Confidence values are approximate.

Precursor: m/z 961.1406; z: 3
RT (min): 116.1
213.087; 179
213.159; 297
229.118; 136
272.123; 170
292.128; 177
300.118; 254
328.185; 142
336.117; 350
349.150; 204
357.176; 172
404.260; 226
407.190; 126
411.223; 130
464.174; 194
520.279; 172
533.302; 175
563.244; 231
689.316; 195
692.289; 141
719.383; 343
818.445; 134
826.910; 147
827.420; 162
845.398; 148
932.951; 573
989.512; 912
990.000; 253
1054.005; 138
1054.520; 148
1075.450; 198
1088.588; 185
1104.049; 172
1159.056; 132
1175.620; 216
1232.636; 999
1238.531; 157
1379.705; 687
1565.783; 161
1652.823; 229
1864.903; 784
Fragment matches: 404.260 = y(3), 533.302 = y(4), 719.383 = y(5), 818.445 = y(6), 989.512 = y(8), 1088.588 = y(9), 1175.620 = y(10), 1232.636 = y(11), 1379.705 = y(12), 1565.783 = y(13), 1652.823 = y(14), 826.910 = y(14)++, 1864.903 = y(16), 932.951 = y(16)++, 1054.005 = y(18)++, 213.159 = b(2), 328.185 = b(3), 1159.056 = y(20)-NH3++, 213.087 = int PD, 229.118 = int VE, 272.123 = int VDG, 292.128 = int YQ, 300.118 = int PDS, 336.117 = int DGY, 349.150 = int GYQ, 357.176 = int QVE, 464.174 = int DGYQ
Top hit: IVDGYQVELPDSWFGSVGNVWETRK, secure, 99%
Theoretical neutral mass: 2880.4083 Da; Mass error: -2.9 ppm; Matched intensity: 79%; Source protein: Alpha-1,4 glucan phosphorylase (IGS65_001035, A0AAX1K3M9); Neutral mass: 2880.400 Da

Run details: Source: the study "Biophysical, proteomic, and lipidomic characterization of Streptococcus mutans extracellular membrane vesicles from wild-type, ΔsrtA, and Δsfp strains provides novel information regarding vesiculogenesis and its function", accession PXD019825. Derived from Streptococcus mutans serotype C. Recorded for this sample: material: cytoplasmic membrane; medium: Terleckyj defined medium; genotype: srtA deletion. Protease used: trypsin. Run on Q Exactive HF.